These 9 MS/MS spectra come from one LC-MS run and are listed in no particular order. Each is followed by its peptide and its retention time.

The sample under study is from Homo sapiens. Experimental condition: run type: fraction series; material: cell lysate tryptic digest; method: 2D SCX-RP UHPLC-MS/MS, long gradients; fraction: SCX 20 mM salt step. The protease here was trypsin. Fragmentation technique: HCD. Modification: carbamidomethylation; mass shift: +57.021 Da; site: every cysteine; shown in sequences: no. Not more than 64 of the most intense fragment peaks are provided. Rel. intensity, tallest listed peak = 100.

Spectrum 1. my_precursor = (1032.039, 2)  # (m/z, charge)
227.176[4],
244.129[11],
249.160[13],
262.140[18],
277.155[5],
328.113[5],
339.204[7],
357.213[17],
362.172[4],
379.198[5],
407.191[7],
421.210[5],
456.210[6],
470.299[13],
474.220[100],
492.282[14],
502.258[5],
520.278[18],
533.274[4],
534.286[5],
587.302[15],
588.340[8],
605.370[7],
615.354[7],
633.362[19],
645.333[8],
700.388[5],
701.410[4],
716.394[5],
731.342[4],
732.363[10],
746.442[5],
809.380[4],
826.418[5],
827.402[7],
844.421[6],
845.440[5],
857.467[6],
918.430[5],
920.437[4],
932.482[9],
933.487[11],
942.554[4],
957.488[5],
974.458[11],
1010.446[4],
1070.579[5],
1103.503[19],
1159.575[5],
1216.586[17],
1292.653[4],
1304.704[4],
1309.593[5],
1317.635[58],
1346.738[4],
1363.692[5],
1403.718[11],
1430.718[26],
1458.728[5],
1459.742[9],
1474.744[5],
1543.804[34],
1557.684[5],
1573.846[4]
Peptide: LYSGVLITLENCLLPDDK - 99%
Matched peaks:
474.22,y4
1317.64,y11
1543.80,y13
1430.72,y12
1103.50,y9
633.36,b6
262.14,y2
520.28,b5
357.21,SGVL internal
1216.59,y10
587.30,y5
492.28,a5
249.16,a2
244.13,y2-H2O
974.46,y8
1459.74,b13-NH3
615.35,b6-H2O
407.19,YSGV internal
605.37,a6
456.21,y4-H2O
746.44,b7
277.16,b2
700.39,y6
421.21,b4
328.11,PDD internal
1363.69,b12
227.18,LI internal
RT: 161.3 min

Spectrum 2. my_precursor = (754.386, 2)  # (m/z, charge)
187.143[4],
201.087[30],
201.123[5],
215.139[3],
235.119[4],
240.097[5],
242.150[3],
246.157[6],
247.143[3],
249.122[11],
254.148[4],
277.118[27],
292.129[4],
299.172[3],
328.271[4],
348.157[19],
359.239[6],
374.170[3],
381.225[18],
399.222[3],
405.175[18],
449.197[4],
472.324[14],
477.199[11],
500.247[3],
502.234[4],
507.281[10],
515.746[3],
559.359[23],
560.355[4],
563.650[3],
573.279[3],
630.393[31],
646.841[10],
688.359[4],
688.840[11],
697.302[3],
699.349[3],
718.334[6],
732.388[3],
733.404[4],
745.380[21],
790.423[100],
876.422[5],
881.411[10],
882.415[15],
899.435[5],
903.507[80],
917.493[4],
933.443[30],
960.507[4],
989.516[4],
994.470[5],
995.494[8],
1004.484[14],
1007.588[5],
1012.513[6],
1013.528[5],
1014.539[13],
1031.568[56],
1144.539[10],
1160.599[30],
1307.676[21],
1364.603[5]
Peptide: AQ(+0.98)FEQLCASLLAR - 99%
Matched peaks:
790.42,y7
903.51,y8
1031.57,y9
630.39,y6
1160.60,y10
201.09,b2
277.12,Q(+0.98)F internal
559.36,y5
745.38,parent-H2O++
1307.68,y11
348.16,b3
405.18,FEQ internal
472.32,y4
1014.54,y9-NH3
477.20,b4
249.12,Q(+0.98)F-CO internal
507.28,y9-H2O++
359.24,y3
718.33,b6
246.16,y2
201.12,SL internal
242.15,QL internal
RT: 117.9 min

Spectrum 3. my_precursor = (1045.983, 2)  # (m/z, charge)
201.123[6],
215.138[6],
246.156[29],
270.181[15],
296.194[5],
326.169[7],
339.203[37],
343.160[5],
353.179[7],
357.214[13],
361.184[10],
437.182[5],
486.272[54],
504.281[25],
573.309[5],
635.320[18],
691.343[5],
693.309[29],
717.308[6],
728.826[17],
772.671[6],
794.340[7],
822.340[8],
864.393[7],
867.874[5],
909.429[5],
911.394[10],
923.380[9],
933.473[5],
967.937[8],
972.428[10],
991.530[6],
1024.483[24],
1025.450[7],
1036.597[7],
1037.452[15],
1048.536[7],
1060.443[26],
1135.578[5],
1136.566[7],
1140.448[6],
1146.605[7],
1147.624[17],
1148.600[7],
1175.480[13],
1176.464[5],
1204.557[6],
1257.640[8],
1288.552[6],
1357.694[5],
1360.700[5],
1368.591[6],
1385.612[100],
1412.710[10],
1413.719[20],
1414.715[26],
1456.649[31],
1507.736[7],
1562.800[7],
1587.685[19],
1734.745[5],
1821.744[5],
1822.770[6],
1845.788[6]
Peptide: (+43.01)-LLSFMAPIDHTTMNDDAR - 99%
Matched peaks:
1385.61,y12
486.27,b4-H2O
339.20,b3-H2O
1456.65,y13
693.31,y12++
246.16,y2
1060.44,y9
504.28,b4
1587.69,y14
635.32,b5
728.83,y13++
1037.45,parent-NH3++
270.18,b2
1175.48,y10
357.21,b3
911.39,y16++
361.18,y3
923.38,y8
967.94,y17++
822.34,y7
326.17,PID internal
794.34,y14++
1845.79,b16
1288.55,y11
201.12,LS internal
1368.59,y12-NH3
437.18,SFMA internal
867.87,y15++
1734.75,y15
RT: 165.2 min

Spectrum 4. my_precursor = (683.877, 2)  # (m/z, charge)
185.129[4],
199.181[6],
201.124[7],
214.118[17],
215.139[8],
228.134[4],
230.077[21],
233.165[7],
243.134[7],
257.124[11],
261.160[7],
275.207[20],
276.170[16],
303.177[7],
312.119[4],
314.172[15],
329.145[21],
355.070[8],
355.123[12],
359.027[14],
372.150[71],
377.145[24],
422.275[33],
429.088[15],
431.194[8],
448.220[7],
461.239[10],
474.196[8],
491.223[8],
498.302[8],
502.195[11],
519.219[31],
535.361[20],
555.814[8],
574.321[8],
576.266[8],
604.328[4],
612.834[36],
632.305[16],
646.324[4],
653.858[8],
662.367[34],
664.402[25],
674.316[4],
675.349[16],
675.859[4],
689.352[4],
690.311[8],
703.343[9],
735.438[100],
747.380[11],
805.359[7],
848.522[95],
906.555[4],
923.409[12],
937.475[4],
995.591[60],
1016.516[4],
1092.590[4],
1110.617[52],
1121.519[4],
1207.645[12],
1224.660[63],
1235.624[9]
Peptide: (+43.01)-VNDFLAEIFKK - 99%
Matched peaks:
735.44,y6
848.52,y7
372.15,b3
1224.66,y10
995.59,y8
1110.62,y9
612.83,y10++
422.28,y3
519.22,b4
664.40,y5
377.15,NDF internal
230.08,ND internal
275.21,y2
535.36,y4
276.17,FK internal
632.31,b5
675.35,a6
314.17,LAE internal
1207.65,y10-NH3
355.12,b3-NH3
502.20,b4-NH3
257.12,b2
461.24,FLAE internal
703.34,b6
491.22,a4
498.30,y8++
215.14,EI-CO internal
555.81,y9++
233.17,FL-CO internal
243.13,EI internal
261.16,FL internal
185.13,LA internal
RT: 172.2 min

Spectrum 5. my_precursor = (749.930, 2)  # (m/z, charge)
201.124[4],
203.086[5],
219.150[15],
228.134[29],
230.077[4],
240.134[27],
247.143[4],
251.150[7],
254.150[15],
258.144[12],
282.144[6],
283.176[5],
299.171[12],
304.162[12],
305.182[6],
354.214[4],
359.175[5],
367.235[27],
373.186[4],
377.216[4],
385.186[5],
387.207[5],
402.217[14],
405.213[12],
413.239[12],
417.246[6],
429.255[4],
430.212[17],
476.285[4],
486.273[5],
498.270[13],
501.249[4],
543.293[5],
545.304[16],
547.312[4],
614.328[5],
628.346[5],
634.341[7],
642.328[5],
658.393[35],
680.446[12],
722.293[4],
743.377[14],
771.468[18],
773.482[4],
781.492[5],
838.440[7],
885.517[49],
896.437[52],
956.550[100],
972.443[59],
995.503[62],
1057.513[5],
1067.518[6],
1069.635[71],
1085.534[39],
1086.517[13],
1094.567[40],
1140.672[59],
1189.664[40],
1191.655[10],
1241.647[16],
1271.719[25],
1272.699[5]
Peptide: AGVMALANLLQIQ(+0.98)R - 99%
Matched peaks:
956.55,y8
1069.64,y9
1140.67,y10
885.52,y7
658.39,y5
228.13,b3
1271.72,y11
771.47,y6
430.21,b5
545.30,y4
402.22,a5
304.16,y2
299.17,LAN internal
417.25,y3
614.33,b7
359.18,b4
543.29,b6
387.21,MALA internal
203.09,MA internal
RT: 145.3 min

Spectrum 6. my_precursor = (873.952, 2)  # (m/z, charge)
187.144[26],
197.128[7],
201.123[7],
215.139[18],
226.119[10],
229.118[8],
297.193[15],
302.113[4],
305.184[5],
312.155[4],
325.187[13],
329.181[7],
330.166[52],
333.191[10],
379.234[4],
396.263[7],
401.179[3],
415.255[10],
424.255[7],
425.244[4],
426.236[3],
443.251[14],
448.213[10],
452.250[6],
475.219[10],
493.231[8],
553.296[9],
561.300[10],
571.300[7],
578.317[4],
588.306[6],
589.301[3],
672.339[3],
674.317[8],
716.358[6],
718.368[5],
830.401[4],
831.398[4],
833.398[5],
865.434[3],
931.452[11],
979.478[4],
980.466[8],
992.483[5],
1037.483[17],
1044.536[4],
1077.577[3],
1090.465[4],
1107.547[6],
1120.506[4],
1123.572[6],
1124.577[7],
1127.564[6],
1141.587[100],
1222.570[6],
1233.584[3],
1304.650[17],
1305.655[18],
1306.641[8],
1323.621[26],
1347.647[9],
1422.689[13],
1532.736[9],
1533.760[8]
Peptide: TIN(+0.98)LYPLTNYTFGTK - 99%
Matched peaks:
1141.59,y10
330.17,b3
187.14,a2
1305.66,y11 13C
215.14,b2
1304.65,y11
443.25,b4
931.45,y8
415.26,a4
553.30,y5
229.12,IN(+0.98) internal
201.12,IN(+0.98)-CO internal
571.30,y10++
329.18,LTN internal
1124.58,y10-H2O 13C
197.13,b2-H2O
452.25,y4
1123.57,y10-H2O
716.36,y6
588.31,b5-H2O
305.18,y3
312.16,b3-H2O
1044.54,y9
830.40,y7
425.24,b4-H2O
426.24,PLTN internal
589.30,PLTNY internal
865.43,parent-NH3++
RT: 133.1 min

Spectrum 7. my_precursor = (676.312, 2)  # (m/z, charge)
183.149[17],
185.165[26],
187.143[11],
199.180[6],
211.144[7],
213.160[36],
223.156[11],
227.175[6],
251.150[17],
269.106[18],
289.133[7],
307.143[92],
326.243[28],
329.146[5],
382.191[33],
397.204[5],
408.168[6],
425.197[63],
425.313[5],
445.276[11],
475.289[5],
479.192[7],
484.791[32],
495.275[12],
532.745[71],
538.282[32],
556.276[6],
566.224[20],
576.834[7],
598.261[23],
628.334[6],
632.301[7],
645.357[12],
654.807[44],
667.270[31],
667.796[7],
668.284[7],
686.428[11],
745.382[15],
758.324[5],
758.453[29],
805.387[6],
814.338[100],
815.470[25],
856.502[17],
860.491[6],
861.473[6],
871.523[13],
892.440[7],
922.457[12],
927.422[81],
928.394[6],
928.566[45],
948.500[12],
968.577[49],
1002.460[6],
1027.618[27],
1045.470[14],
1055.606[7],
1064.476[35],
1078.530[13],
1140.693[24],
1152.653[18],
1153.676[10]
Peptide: (+43.01)-LMHLFTSGDCK - 99%
Matched peaks:
814.34,y7
307.14,y2
927.42,y8
532.75,y9++
425.20,b3
1064.48,y9
382.19,MHL internal
538.28,b4
667.27,y6
598.26,y10++
566.22,y5
269.11,MH internal
251.15,HL internal
1045.47,b9
223.16,HL-CO internal
289.13,y2-H2O
479.19,y4
667.80,parent-NH3++
397.20,a3
RT: 132.5 min

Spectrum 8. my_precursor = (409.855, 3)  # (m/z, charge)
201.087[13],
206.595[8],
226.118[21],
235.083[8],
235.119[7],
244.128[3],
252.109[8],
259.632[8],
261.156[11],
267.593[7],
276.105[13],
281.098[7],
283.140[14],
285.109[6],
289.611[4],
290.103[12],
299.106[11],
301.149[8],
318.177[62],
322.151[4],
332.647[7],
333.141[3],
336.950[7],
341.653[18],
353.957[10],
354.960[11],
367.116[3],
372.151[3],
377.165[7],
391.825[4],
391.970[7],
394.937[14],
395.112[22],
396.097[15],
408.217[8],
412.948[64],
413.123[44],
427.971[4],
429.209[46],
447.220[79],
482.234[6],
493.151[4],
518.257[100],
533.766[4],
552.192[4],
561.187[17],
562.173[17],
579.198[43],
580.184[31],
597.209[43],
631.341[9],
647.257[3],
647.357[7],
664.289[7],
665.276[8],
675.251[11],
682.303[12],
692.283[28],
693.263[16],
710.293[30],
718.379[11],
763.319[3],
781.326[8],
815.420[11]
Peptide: CN(+0.98)HPSLAEGNK - 99%
Matched peaks:
518.26,y5
447.22,y4
318.18,y3
429.21,y4-H2O
413.12,b3
597.21,b5
579.20,b5-H2O
580.18,b5-NH3
710.29,b6
692.28,b6-H2O
395.11,b3-H2O
693.26,b6-NH3
396.10,b3-NH3
201.09,AE internal
290.10,b5-H2O++
299.11,b5++
261.16,y2
718.38,y7
815.42,y8
631.34,y6
408.22,y8++
259.63,y5++
781.33,b7
301.15,y3-NH3
235.12,HP internal
322.15,HPS internal
493.15,b4-NH3
244.13,y2-NH3
763.32,b7-H2O
372.15,AEGN internal
RT: 26.0 min

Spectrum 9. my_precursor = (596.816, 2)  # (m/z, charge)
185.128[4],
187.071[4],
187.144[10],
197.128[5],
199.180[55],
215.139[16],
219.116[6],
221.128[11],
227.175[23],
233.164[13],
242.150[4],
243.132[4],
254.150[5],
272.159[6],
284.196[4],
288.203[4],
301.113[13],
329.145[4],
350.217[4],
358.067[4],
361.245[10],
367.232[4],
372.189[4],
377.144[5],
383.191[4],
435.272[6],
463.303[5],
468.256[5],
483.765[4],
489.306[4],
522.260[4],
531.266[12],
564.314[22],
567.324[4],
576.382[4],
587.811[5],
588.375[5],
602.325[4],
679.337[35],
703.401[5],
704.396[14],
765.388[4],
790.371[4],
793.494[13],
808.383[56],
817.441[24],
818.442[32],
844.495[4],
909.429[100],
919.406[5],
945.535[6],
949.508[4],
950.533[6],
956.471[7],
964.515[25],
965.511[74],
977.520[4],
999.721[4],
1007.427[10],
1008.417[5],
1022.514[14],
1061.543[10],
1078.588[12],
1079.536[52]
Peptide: LGLTEDQ(+0.98)FIR - 99%
Matched peaks:
909.43,y7
808.38,y6
1079.54,y9
679.34,y5
564.31,y4
1022.51,y8
531.27,y9-H2O++
435.27,y3
272.16,GLT internal
254.15,GLT-H2O internal
587.81,parent-H2O++
284.20,b3
790.37,y6-H2O
367.23,b4-H2O
288.20,y2
RT: 100.4 min